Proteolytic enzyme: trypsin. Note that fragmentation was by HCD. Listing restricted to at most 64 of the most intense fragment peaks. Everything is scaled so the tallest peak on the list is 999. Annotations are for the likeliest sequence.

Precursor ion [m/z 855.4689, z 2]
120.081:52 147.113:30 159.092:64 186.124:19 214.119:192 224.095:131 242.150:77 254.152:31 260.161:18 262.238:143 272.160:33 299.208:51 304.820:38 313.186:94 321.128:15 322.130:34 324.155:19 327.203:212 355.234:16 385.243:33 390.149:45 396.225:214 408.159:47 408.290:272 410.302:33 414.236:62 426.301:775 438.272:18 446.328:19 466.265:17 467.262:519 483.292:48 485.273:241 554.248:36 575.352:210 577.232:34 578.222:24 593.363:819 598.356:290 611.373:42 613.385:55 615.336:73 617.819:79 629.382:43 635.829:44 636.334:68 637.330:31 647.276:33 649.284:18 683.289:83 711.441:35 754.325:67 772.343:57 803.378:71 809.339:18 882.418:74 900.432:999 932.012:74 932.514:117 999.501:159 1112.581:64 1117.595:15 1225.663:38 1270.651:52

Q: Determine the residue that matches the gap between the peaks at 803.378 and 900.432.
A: The residue matching the gap of 97.054 is proline (P), residue mass 97.053.

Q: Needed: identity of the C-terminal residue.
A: K (lysine).

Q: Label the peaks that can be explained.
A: 147.11: y_1 +K; 803.38: y_7; 900.43: y_8 +P; 999.50: y_9 +V; 1112.58: y_10 +L; 1225.66: y_11 +L; 214.12: b_2 +(+43.01)-GI; 327.20: b_3 +I; 414.24: b_4 +S; 485.27: b_5 +A; 598.36: b_6 +L; 711.44: b_7 +L; 882.42: y_8-H2O; 396.23: b_4-H2O; 467.26: b_5-H2O; 186.12: a_2; 299.21: a_3; 254.15: internal ISA-H2O; 272.16: internal ISA; 324.16: internal PPE; 385.24: internal IISA; 554.25: internal PPETE; 683.29: internal PPETEE

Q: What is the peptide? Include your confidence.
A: (+43.01)-GIISALLVPPETEEAK
Probability correct: 99%
Not ruled out: none in contention

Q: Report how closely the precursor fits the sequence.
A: Against the calculated m/z of 855.4696, the error is -0.9 ppm.

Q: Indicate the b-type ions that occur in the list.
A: b2, b3, b4, b5, b6 and b7.

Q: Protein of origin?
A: Apolipoprotein B-100 (APOB, P04114), residues 159 to 174.

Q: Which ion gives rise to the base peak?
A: The ion at m/z 900.432 is y_8, corresponding to the last 8 residues (PPETEEAK), charge 1+.